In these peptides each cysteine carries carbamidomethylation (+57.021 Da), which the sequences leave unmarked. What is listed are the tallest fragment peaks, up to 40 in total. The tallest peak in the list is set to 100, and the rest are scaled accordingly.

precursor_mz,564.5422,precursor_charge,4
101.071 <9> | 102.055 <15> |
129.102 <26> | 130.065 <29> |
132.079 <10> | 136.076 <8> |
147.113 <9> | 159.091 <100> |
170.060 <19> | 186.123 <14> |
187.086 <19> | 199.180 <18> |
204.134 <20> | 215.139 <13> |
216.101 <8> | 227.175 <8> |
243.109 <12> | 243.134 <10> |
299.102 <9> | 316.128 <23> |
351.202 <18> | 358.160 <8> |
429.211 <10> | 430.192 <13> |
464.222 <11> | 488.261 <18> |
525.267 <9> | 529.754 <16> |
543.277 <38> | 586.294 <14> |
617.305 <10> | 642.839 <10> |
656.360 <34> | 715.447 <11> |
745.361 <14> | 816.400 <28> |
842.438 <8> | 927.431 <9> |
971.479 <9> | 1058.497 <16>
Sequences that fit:
1. GKEDLIWELLNQAQEHFGK | confident, 99%
PTMs: none | Monoisotopic mass: 2254.1382 Da | Source protein: Serotransferrin (TF, P02787) | Residues: 277-295 | Stretches of unproven order: G1-K2, E3-D4, N11-Q12
Assigned peaks:
101.071 <9> = imm Q | 102.055 <15> = imm E |
129.102 <26> = y1-H2O | 130.065 <29> = unassigned |
132.079 <10> = unassigned | 136.076 <8> = unassigned |
147.113 <9> = y1 | 159.091 <100> = imm W |
170.060 <19> = unassigned | 186.123 <14> = b2 |
187.086 <19> = unassigned | 199.180 <18> = internal-LI-CO |
204.134 <20> = y2 | 215.139 <13> = internal-EL-CO |
216.101 <8> = unassigned | 227.175 <8> = internal-LI |
243.109 <12> = internal-NQ | 243.134 <10> = internal-EL |
299.102 <9> = unassigned | 316.128 <23> = internal-WE |
351.202 <18> = y3 | 358.160 <8> = internal-EDL |
429.211 <10> = internal-IWE | 430.192 <13> = b4 |
464.222 <11> = y8-NH3++ | 488.261 <18> = y4 |
525.267 <9> = b5-H2O | 529.754 <16> = y9++ |
543.277 <38> = b5 | 586.294 <14> = y10++ |
617.305 <10> = y5 | 642.839 <10> = y11++ |
656.360 <34> = b6 | 715.447 <11> = unassigned |
745.361 <14> = y6 | 816.400 <28> = y7 |
842.438 <8> = b7 | 927.431 <9> = y8-NH3 |
971.479 <9> = b8 | 1058.497 <16> = y9

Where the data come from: The biological source of the sample is Homo sapiens. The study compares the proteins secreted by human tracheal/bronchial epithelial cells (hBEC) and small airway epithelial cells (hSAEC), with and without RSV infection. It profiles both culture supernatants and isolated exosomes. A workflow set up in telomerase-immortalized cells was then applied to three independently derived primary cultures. Which fragmentation method? HCD.